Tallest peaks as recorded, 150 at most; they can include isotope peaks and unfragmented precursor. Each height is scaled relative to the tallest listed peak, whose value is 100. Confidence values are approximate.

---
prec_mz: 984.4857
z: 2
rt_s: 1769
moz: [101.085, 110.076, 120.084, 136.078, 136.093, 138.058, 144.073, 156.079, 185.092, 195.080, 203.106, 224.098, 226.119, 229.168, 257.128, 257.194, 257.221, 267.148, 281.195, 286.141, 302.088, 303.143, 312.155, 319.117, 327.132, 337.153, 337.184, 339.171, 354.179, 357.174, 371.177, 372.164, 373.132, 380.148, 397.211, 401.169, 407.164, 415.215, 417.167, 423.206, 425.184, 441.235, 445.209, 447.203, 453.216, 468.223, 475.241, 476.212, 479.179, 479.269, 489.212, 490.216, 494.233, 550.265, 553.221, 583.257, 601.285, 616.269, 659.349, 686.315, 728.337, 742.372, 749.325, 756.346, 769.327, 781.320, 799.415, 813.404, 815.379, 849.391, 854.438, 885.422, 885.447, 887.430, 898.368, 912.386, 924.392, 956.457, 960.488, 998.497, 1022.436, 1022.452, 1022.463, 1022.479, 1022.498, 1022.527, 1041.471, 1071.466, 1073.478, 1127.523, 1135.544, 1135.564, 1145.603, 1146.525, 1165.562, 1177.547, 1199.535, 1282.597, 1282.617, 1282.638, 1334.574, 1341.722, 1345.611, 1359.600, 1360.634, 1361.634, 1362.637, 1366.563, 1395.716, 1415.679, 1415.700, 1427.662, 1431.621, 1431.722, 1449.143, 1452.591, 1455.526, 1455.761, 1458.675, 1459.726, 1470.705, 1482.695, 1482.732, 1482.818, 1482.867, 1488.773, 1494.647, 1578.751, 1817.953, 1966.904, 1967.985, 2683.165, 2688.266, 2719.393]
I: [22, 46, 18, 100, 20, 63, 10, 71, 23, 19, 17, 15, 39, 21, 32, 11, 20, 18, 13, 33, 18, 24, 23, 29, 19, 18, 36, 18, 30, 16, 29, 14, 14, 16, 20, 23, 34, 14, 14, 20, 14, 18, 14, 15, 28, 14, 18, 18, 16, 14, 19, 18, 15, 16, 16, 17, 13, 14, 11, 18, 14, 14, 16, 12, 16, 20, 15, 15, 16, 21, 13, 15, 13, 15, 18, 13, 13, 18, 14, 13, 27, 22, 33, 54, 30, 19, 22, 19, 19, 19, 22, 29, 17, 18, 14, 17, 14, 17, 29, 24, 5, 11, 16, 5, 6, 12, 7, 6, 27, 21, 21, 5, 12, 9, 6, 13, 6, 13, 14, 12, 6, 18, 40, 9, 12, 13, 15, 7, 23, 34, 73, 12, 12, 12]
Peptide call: EGVAESLFLPRTDYSFH
Assignment confidence: 99%
Next best: nothing close
Modifications: none
Calculated monoisotopic mass: 1966.9425 Da
Explained intensity: 22%
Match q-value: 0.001
Stretches of unproven order: E1-V3, P10-R11, T12-D13
Fragment annotation: 156.079: y1 +H, 303.143: y2 +F, 553.221: y4 +YS, 769.327: y6 +TD, 1022.463: y8 +PR, 1135.544: y9 +L, 1282.617: y10 +F, 1395.716: y11 +L, 1482.732: y12 +S, 286.141: b3 +EGV, 357.174: b4 +A, 686.315: b7 +ESL, 1415.700: b13, 1578.751: b14 +Y, 372.164: y3-18, 339.171: b4-18, 468.223: b5-18, 815.379: b8-18, 1282.638: b12-18, 380.148: internal-TDY, 136.078: imm(Y)

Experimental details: The sample analysed here came from Homo sapiens. A protease was not used on the sample before the peptides were measured. Acquired on TripleTOF 5600.